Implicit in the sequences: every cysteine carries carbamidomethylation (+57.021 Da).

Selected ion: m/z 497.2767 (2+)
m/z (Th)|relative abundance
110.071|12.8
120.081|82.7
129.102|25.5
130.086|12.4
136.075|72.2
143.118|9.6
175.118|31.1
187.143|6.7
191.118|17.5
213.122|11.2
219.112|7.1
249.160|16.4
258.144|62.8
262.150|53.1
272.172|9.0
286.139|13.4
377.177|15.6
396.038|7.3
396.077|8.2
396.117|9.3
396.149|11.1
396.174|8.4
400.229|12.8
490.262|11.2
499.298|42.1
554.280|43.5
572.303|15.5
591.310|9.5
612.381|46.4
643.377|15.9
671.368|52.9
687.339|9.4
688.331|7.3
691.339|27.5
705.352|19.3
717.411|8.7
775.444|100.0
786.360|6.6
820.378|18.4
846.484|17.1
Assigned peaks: y(6) 775.444; immonium F 120.081; immonium Y 136.075; y(5) 612.381; y(4) 499.298; y(1) 175.118; a(2) 191.118; y(7) 846.484; y(3) 400.229; y(2) 272.172; b(2) 219.112
Proposed peptide: FAYLVQPR
Probability correct: 99%
Elemental formula: C48H72N12O11 | Precursor mass error: -5.5 ppm | Backbone bonds with an ion: 7 of 7 | Neutral mass: 992.539 Da

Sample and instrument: The sample was obtained from Schistosoma mansoni. Sample conditions: material: esophageal fragment of adult worm; time: adult, 45 days after mouse infection. The protease here was trypsin. Data acquired on Q Exactive HF.